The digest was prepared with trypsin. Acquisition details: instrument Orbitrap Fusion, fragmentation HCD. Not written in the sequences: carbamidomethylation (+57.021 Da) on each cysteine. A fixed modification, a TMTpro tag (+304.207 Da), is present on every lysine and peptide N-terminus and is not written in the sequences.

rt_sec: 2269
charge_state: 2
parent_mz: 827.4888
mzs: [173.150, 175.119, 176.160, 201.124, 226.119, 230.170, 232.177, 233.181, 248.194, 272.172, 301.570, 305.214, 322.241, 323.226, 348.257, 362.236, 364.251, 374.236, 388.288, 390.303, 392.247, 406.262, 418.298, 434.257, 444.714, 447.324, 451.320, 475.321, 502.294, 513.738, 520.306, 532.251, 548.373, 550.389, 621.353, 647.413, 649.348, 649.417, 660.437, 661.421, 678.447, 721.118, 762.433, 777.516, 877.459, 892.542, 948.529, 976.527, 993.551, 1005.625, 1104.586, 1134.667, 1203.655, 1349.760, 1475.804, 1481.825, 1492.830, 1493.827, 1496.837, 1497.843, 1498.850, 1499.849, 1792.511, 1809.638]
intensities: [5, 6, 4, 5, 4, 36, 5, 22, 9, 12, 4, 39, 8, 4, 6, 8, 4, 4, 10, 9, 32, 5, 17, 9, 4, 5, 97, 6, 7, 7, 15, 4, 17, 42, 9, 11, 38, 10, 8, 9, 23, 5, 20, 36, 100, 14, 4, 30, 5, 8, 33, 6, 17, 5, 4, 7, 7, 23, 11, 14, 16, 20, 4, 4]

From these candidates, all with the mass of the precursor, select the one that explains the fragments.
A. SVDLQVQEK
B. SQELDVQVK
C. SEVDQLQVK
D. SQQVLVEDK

The answer is B, SQELDVQVK. Ion types: b and y; matched: 3 for A, 15 for B, 7 for C and 5 for D.

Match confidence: 99%
Labelled peaks: 877.459: b5, 451.320: y1, 550.389: y2, 305.214: cleaved tag, 649.348: b3, 777.516: y4, 1104.586: b7, 392.247: b1, 976.527: b6, 678.447: y3, 762.433: b4, 1203.655: b8, 520.306: b2, 892.542: y5, 621.353: a3, 661.421: y3-NH3, 660.437: y3-H2O, 1005.625: y6, 502.294: b2-H2O, 1134.667: y7, 948.529: a6, 364.251: a1